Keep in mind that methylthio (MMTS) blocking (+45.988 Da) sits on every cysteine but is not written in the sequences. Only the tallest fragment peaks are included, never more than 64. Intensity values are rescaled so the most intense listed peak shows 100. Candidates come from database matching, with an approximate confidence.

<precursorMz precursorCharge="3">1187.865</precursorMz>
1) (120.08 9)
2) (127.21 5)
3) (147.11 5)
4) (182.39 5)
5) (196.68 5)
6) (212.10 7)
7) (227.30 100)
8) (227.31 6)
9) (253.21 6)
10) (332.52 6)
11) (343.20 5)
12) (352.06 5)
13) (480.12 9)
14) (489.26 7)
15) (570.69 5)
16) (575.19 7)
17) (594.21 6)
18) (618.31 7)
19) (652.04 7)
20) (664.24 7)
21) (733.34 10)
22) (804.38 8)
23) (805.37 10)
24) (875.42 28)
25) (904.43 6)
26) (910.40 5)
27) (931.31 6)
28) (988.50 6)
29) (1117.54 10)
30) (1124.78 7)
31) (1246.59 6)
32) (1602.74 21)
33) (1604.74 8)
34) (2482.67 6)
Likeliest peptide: SCDQIAFNPNVFTDFTLGGNQEEIAADEENVK
ID confidence: very likely
Calculated mass: 3560.5712 Da
Share of listed intensity explained: 44%
Bonds covered: 13 of 31
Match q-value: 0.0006
Measured neutral mass: 3560.573 Da
Fragment annotation: Imm-F (120.08); y1 (147.11); internal-NP (212.10); y3-NH3 (343.20); b3 (352.06); b4 (480.12); y4 (489.26); b5-H2O (575.19); y5 (618.31); b6 (664.24); y6 (733.34); y7 (804.38); y8 (875.42); y9 (988.50); y10 (1117.54); y11 (1246.59); y15 (1602.74)

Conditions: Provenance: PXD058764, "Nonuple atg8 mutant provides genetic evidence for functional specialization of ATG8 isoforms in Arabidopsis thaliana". Material from Arabidopsis thaliana was analysed. Experimental condition: strain: Col-0; material: seedlings, 7-day-old; extract: streptavidin pull-down of biotinylated proteins, on-bead trypsin digest. The peptides result from digestion with trypsin. For these measurements the instrument was Orbitrap Exploris 480 and fragmentation was done by HCD.